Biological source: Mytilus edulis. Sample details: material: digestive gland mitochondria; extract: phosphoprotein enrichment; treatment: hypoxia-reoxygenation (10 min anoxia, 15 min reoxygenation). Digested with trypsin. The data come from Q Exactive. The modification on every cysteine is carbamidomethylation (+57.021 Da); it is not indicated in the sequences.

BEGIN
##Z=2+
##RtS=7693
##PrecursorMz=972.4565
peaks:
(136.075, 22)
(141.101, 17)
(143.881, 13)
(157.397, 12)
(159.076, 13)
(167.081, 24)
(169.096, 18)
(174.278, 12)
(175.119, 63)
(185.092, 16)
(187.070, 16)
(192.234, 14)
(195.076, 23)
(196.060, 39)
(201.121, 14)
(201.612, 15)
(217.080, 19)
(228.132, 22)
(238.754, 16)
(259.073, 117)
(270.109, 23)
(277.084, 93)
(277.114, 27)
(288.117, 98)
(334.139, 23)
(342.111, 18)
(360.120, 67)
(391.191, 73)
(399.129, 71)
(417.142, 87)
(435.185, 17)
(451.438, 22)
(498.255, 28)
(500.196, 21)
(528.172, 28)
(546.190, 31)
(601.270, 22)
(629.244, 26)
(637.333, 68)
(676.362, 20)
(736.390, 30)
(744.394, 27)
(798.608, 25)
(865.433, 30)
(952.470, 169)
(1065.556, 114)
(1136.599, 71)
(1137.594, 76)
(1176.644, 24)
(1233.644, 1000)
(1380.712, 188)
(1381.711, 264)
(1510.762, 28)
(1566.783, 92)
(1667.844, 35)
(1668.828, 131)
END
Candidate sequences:
1. EM[+15.9949]TGEFPALSEVFVSER - firm
Mods: oxidation on M2; Molecular formula: C85H130N20O30S; Matched intensity: 81%; Bonds covered: 12 of 16; From protein: TraB domain-containing protein (MEDL_27325, A0A8S3RWN0); Residues: 246-262; Taxon: Mytilus edulis; Precursor neutral mass: 1942.898 Da
Peak assignments: internal PA-CO 141.10; internal TG 159.08; internal PA 169.10; y1 175.12; internal GE 187.07; internal LS 201.12; internal SE 217.08; b2-H2O 259.07; internal TGE-H2O 270.11; b2 277.08; internal TGE 288.12; internal GEF 334.14; b3-H2O 360.12; y3 391.19; b4-H2O 417.14; internal TGEF 435.19; internal PALSE 498.26; b5-CH4SO 500.20; b5-H2O 546.19; y5 637.33; y6 736.39; y7 865.43; y8 952.47; y9 1065.56; y10 1136.60; y10+i 1137.59; y11 1233.64; y12 1380.71; y12+i 1381.71; y14 1566.78; y15 1667.84